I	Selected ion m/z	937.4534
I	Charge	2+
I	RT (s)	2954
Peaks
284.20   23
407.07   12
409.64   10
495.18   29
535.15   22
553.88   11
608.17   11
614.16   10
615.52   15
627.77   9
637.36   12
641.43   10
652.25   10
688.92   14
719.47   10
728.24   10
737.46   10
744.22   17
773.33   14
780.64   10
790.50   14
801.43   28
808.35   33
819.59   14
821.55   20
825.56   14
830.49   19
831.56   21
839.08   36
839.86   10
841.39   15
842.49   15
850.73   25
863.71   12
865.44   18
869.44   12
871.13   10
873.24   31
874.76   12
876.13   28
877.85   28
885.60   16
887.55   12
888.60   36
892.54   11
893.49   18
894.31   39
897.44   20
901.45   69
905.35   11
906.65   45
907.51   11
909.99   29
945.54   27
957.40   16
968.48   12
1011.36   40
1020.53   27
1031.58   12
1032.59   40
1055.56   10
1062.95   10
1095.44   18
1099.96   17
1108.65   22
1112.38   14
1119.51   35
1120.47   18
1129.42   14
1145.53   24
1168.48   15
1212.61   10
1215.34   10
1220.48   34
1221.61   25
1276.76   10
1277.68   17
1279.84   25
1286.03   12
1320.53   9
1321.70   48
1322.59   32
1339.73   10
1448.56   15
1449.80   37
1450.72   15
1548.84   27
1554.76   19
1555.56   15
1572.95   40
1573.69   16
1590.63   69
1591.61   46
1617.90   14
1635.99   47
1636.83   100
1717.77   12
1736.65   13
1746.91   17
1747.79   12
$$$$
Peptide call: HTSVQTTSSGSGPFTDVR(+10) (99%)
Formula: C71[13C]6H122N20[15N]4O30; Precursor mass error: +4.3 ppm; Matched intensity: 32%; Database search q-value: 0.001; Source protein: Fibronectin (FN1, P02751); Location: 273-290
Interpreted peaks: 284.20 (y2+), 637.36 (b6-NH3+), 737.46 (b7-H2O+), 801.43 (y7+), 825.56 (b8-NH3+), 842.49 (b8+), 888.60 (y8+), 945.54 (y9+), 968.48 (b10-H2O+), 1032.59 (y10+), 1055.56 (b11-H2O+), 1119.51 (y11+), 1120.47 (y11+ M+1), 1220.48 (y12+), 1221.61 (y12+ M+1), 1321.70 (y13+), 1322.59 (y13+ M+1), 1449.80 (y14+), 1450.72 (y14+ M+1), 1548.84 (y15+), 1573.69 (b16-NH3+), 1590.63 (b16+), 1591.61 (b16+ M+1), 1635.99 (y16+)

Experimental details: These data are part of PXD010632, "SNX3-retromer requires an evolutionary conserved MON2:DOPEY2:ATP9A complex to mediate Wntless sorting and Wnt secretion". The sample derives from Homo sapiens. Experimental condition: strain: RPE-1; material: cell lysate; extract: GFP nanotrap immunoprecipitation; silac channels: GFP (light), GFP-SNX3 (medium), GFP-SNX12 (heavy). Proteins were digested with trypsin. Acquired on LTQ Orbitrap Velos with CID. Expect fragment mass errors of up to 0.5 m/z.